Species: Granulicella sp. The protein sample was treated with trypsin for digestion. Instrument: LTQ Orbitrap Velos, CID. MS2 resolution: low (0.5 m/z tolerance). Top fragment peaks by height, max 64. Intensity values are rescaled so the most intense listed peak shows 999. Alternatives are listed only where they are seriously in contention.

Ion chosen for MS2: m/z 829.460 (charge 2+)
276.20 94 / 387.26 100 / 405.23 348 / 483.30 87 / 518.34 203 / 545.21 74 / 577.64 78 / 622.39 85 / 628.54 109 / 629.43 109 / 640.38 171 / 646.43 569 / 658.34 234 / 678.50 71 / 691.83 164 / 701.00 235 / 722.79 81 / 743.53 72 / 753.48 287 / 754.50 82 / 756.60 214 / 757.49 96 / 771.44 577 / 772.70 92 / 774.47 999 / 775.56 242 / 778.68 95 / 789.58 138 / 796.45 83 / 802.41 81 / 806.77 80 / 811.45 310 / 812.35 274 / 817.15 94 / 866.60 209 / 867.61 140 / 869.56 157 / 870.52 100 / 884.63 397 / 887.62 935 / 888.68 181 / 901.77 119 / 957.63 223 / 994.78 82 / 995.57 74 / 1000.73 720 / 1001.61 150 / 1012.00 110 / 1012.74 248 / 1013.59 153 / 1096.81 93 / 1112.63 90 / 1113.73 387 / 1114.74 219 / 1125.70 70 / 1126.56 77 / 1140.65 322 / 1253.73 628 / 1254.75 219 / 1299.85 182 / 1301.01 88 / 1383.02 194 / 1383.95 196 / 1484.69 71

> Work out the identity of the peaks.
y2 +TR 276.20, y3 +E 405.23, y4 +L 518.34, y5 +Q 646.43, y6 +Q 774.47, y7 +L 887.62, y8 +L 1000.73, y9 +L 1113.73, y11 +GE 1299.85, y12++ +T 701.00, b6 545.21, b7 +L 658.34, b8 +L 771.44, b9 +L 884.63, b10 +Q 1012.74, b11 +Q 1140.65, b12 +L 1253.73, y3-H2O 387.26, y5-NH3 629.43, y7-H2O 869.56, b7-H2O 640.38, b8-H2O 753.48, b9-H2O 866.60, a8 743.53, b8-H2O isotope 754.50, y6 isotope 775.56, b9-H2O isotope 867.61, y7 isotope 888.68, y8 isotope 1001.61, b10 isotope 1013.59, y9 isotope 1114.74, b12 isotope 1254.75, y11 isotope 1301.01

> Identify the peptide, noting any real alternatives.
TGVTGELLLQQLETR, probability 0.99

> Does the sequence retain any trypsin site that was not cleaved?
None present.

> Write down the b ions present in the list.
b6, b7, b8, b9, b10, b11 and b12.

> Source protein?
Small ribosomal subunit protein uS4 (rpsD, A0A7W7ZAJ2, Granulicella aggregans), residues 87 to 101 (not unique: other genes encoding it, 1).